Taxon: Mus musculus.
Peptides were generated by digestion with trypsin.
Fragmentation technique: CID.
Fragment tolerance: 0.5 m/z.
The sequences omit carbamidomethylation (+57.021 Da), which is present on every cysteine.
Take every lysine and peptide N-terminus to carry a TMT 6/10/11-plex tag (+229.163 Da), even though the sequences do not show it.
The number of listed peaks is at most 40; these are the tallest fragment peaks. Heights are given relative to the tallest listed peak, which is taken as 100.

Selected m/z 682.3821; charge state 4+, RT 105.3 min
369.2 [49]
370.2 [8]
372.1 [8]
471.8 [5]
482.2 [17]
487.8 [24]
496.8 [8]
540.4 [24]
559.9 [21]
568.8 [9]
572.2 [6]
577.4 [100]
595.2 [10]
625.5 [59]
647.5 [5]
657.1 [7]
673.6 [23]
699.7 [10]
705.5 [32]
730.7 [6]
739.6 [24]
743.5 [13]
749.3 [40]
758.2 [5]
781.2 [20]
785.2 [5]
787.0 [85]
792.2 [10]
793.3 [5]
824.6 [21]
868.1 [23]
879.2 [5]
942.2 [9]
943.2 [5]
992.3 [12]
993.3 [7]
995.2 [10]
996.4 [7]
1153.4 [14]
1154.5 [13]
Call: FSTGGLSISGLNPLPNPSYLLPPR
Est. probability: 90%
Precursor error: -0.5 ppm
Intensity explained: 65%
Cleavages seen: 11 of 23
Protein: Alpha-internexin (Ina, P46660)
Residues: 407-430
Taxon: Mus musculus
Residues whose order the peaks leave open: F1-L6, G10-L11, N12-L14, P15-N16, P17-S18, P22-R24
Ions assigned:
369.2 [49] "y3"
370.2 [8] "y3 iso1"
372.1 [8] "?"
471.8 [5] "y8(2+)"
482.2 [17] "y4"
487.8 [24] "?"
496.8 [8] "b8(2+)"
540.4 [24] "?"
559.9 [21] "?"
568.8 [9] "?"
572.2 [6] "?"
577.4 [100] "y10(2+) or y5-18"
595.2 [10] "y5"
625.5 [59] "b11(2+)"
647.5 [5] "?"
657.1 [7] "?"
673.6 [23] "?"
699.7 [10] "?"
705.5 [32] "?"
730.7 [6] "?"
739.6 [24] "y13(2+)"
743.5 [13] "?"
749.3 [40] "?"
758.2 [5] "y6"
781.2 [20] "?"
785.2 [5] "?"
787.0 [85] "b14(2+) or y14-18(2+)"
792.2 [10] "b6"
793.3 [5] "b6 iso1"
824.6 [21] "y15(2+)"
868.1 [23] "y16(2+)"
879.2 [5] "b7"
942.2 [9] "y8"
943.2 [5] "y8 iso1"
992.3 [12] "b8"
993.3 [7] "b8 iso1"
995.2 [10] "?"
996.4 [7] "?"
1153.4 [14] "y10"
1154.5 [13] "y10 iso1"